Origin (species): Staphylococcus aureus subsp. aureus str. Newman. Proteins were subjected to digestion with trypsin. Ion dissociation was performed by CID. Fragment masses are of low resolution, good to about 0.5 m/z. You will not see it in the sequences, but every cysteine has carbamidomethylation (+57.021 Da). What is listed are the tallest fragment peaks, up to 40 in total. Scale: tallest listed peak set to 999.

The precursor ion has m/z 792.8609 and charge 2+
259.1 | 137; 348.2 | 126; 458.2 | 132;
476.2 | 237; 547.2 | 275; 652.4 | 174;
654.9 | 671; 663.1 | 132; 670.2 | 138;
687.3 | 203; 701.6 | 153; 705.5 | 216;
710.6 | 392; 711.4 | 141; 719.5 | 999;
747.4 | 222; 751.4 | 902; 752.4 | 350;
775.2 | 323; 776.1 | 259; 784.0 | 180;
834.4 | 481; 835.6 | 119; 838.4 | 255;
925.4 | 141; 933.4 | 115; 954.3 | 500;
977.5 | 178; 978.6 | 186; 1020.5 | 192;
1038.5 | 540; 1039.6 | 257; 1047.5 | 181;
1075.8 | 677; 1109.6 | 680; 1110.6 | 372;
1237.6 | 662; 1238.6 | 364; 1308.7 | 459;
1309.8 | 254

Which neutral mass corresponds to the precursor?
1583.707 Da, from (m/z − 1.00728) × 2.

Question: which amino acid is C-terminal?
It is glutamate (E).

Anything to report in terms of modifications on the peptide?
No, nothing to report.

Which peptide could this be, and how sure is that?
DHGDINVSSLAQAEE
How sure: 0.99

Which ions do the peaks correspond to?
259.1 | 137 [y2-H2O+]; 348.2 | 126 [y3+]; 458.2 | 132 [y4-H2O+];
476.2 | 237 [y4+]; 547.2 | 275 [y5+]; 652.4 | 174 [b6+];
654.9 | 671 [b13++]; 663.1 | 132 [unassigned]; 670.2 | 138 [unassigned];
687.3 | 203 [unassigned]; 701.6 | 153 [unassigned]; 705.5 | 216 [unassigned];
710.6 | 392 [unassigned]; 711.4 | 141 [unassigned]; 719.5 | 999 [b14++];
747.4 | 222 [y7+]; 751.4 | 902 [b7+]; 752.4 | 350 [b7+ isotope];
775.2 | 323 [unassigned]; 776.1 | 259 [unassigned]; 784.0 | 180 [precursor-H2O++];
834.4 | 481 [y8+]; 835.6 | 119 [y8+ isotope]; 838.4 | 255 [b8+];
925.4 | 141 [b9+]; 933.4 | 115 [y9+]; 954.3 | 500 [unassigned];
977.5 | 178 [unassigned]; 978.6 | 186 [unassigned]; 1020.5 | 192 [b10-H2O+];
1038.5 | 540 [b10+]; 1039.6 | 257 [b10+ isotope]; 1047.5 | 181 [y10+];
1075.8 | 677 [unassigned]; 1109.6 | 680 [b11+]; 1110.6 | 372 [b11+ isotope];
1237.6 | 662 [b12+]; 1238.6 | 364 [b12+ isotope]; 1308.7 | 459 [b13+];
1309.8 | 254 [b13+ isotope]

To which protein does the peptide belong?
Uncharacterized protein (NWMN_0710, A0A0H3K7K9), residues 92 to 106.

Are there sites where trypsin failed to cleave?
Zero missed sites.